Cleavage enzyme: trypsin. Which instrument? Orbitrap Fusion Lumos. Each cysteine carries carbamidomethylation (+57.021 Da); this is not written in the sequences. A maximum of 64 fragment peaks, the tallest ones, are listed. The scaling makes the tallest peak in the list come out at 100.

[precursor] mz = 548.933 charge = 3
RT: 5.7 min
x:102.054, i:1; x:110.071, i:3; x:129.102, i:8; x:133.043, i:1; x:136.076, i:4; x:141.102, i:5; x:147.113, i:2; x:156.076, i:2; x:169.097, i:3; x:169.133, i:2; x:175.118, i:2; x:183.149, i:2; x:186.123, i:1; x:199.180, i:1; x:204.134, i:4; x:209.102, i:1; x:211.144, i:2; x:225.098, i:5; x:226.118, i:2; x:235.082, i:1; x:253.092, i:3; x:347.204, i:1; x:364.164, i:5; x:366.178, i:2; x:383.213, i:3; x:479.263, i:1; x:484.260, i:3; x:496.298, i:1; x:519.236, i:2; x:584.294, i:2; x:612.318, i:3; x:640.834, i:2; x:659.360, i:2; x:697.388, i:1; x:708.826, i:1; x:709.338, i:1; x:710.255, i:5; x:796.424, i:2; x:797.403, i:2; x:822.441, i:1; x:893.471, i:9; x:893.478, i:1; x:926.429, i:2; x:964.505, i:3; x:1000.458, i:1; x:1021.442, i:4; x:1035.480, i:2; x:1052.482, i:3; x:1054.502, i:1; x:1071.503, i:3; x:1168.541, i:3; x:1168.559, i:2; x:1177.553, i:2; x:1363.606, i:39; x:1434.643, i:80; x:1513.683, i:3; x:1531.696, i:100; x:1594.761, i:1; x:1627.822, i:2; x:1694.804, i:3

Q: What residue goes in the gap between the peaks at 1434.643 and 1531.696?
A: A residue mass of 97.053, that of proline (P), matches the observed gap of 97.053.

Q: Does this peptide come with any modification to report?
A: Negative.

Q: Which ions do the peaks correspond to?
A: 147.113 -> y1 +K | 204.134 -> y2 +G | 364.164 -> y3 +C | 710.255 -> y6 +CGE | 1021.442 -> y9 +PTI | 1177.553 -> y10 +R | 1363.606 -> y12 +GE | 1434.643 -> y13 +A | 1531.696 -> y14 +P | 211.144 -> b2 +IP | 822.441 -> b8 | 129.102 -> y1-H2O | 186.123 -> y2-H2O | 708.826 -> y13-H2O++ | 1513.683 -> y14-H2O | 183.149 -> a2 | 141.102 -> int(PA-CO) | 169.097 -> int(PA) | 226.118 -> int(PAG) | 102.054 -> immonium E | 133.043 -> immonium C(cam)

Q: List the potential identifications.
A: IPAGERPTICGECGK
Estimated probability: 0.99
Alternatives: none close

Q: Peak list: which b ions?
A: b2 and b8.

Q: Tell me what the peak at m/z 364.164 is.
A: At m/z 364.164: y3, corresponding to the last 3 residues (CGK), charge 1+.

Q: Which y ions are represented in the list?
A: y1, y2, y3, y6, y9, y10, y12, y13 and y14.